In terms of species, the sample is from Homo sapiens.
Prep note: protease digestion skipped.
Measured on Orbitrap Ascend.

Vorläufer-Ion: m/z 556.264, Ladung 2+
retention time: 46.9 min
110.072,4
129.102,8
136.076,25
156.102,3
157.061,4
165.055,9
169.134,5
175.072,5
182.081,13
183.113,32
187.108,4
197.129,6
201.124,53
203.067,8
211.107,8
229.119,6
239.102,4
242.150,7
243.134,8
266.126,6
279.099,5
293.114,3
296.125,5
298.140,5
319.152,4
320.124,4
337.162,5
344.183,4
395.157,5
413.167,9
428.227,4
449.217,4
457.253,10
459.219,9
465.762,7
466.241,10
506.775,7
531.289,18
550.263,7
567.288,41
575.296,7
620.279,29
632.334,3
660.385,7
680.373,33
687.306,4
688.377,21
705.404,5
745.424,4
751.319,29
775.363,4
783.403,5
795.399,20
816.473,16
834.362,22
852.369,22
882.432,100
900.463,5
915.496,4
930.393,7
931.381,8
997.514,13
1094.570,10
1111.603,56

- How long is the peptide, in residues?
  Peptide length = 10 residues.

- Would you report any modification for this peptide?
  Negative.

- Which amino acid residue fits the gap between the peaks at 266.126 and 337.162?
  The observed gap, 71.036, agrees with the residue mass of alanine (A), 71.037.

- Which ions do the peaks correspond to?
  775.363 = y7, 266.126 = b2 +HQ, 337.162 = b3 +A, 620.279 = b6 +PGE, 751.319 = b7 +M, 852.369 = b8 +T, 242.150 = y2-H2O, 243.134 = y2-NH3, 344.183 = y3-NH3, 319.152 = b3-H2O, 834.362 = b8-H2O, 110.072 = H immonium

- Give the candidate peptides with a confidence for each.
  HQAPGEMTQL, 99%
Likely also present: EVSDLTRQY, 2+, precursor 555.78. Ions: 182.081 = y1, 229.119 = b2, 466.241 = y3, 567.288 = y4, 680.373 = y5, 795.399 = y6, 882.432 = y7